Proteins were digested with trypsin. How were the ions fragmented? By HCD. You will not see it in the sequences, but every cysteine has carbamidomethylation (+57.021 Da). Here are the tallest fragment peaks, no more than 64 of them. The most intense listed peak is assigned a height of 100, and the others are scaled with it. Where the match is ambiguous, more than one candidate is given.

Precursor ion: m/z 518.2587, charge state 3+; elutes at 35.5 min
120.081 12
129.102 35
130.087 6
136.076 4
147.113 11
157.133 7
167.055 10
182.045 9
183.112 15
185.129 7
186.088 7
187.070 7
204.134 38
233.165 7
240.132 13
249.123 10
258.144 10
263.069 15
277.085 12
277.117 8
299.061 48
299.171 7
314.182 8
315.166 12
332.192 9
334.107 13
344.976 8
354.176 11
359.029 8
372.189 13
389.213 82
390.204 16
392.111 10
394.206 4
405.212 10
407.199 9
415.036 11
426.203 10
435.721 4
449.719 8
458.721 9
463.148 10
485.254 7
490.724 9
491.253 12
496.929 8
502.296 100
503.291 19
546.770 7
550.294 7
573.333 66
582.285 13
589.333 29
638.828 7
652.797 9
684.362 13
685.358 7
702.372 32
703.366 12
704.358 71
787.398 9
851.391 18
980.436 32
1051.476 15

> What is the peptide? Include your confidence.
KEFLADM[Oxidation]EALGQGK [secure, 99%]

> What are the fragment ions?
immonium F = 120.08 | y1-18 = 129.10 | y1-17 = 130.09 | y1 = 147.11 | internal LA-28 = 157.13 | internal LA = 185.13 | internal GQ = 186.09 | internal AD = 187.07 | y2 = 204.13 | b2-18 = 240.13 | internal EF-28 = 249.12 | b2 = 258.14 | internal DM[Oxidation] = 263.07 | internal M[Oxidation]E = 277.09 | internal EF = 277.12 | internal LGQ = 299.17 | y3-18 = 314.18 | y3-17 = 315.17 | y3 = 332.19 | internal ADM[Oxidation] = 334.11 | y4-17 = 372.19 | y4 = 389.21 | internal EFL = 390.20 | internal DM[Oxidation]E = 392.11 | b3 = 405.21 | b7^2+ = 426.20 | internal ADM[Oxidation]E = 463.15 | b8^2+ = 490.72 | precursor-64^3+ = 496.93 | y5 = 502.30 | y6 = 573.33 | b5 = 589.33 | y7-18 = 684.36 | y7 = 702.37 | b6 = 704.36 | b7-64 = 787.40 | b7 = 851.39 | b8 = 980.44 | b9 = 1051.48

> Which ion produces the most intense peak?
Assignment for m/z 502.296: y5, i.e. the last 5 residues (LGQGK), charge 1+.

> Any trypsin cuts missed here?
Count: 1. Location: after K1.